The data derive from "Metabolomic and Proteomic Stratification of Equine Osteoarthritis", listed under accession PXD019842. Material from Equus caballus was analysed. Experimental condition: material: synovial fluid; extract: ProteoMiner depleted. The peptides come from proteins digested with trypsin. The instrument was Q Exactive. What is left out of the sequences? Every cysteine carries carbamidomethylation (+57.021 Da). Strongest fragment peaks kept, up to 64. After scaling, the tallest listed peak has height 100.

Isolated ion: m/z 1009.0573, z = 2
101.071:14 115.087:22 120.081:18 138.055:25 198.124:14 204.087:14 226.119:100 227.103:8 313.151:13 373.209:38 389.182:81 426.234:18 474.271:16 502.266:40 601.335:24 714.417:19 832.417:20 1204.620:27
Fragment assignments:
- 226.12: b2
- 389.18: b3
- 502.27: b4
- 373.21: y3
- 1204.62: y11
- 601.34: b5
- 714.42: b6
- 426.23: internal PSQL
- 474.27: a4
- 198.12: a2
- 101.07: Imm-Q
- 313.15: internal PSQ
- 227.10: internal PE
Rank 1: PQYLVLVPSQLYSGVPEK, probability 90%
Formula: C95H149N21O27
Mass error: +3.4 ppm
Explained intensity: 81%
Bond coverage: 7 of 17
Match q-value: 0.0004
Protein: Pregnancy zone protein (LOC100061763, F6REX3)
Measured neutral mass: 2016.100 Da
Order taken from the database: P1-Q2, P8-V15, P16-K18